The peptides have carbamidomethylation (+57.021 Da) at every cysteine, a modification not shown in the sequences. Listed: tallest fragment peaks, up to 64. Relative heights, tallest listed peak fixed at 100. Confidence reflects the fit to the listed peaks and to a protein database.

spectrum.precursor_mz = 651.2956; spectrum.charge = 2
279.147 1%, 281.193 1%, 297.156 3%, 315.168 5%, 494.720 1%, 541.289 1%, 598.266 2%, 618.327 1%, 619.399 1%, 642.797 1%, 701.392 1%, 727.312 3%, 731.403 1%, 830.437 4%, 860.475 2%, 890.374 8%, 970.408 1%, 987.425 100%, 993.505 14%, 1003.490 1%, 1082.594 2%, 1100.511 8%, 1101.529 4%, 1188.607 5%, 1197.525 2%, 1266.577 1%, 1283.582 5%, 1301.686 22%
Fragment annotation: y4 598.266 | y5 727.312 | y6 890.374 | y7 987.425 | y8 1100.511 | b3 315.168 | y7-17 970.408 | b3-18 297.156
Suggested sequence: NSLPYEMEYR
Est. probability: 99%
PTMs: none | Calculated monoisotopic mass: 1300.5758 Da | Mass error: +0.7 ppm | Bond coverage: 5 of 9 | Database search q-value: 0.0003 | Neutral mass: 1300.577 Da | Order not shown by the fragments: N1-S2, M7-R10

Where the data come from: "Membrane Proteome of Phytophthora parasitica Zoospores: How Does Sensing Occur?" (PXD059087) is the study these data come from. Taxonomy: Phytophthora nicotianae. The study asks which membrane proteins of Phytophthora parasitica zoospores could mediate environmental sensing, and whether they are polarized between flagella and cell body. Flagella and cell bodies were separated by vortexing, enriched for membrane proteins, gel-fractionated into bands and analysed by label-free LC-MS/MS in four biological replicates per fraction. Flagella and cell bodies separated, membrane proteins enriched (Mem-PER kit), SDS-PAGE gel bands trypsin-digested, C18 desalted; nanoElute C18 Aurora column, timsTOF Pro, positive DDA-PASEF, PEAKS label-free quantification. Conditions of this sample: material: zoospore cell body membrane fraction; time: zoospore stage; medium: V8 liquid medium, then 2% water agar for 7 days, zoospores released in water; extract: membrane-enriched (Mem-PER), SDS-PAGE gel band in-gel tryptic digest. The digest was prepared with trypsin. Measurements were performed with timsTOF Pro as the instrument.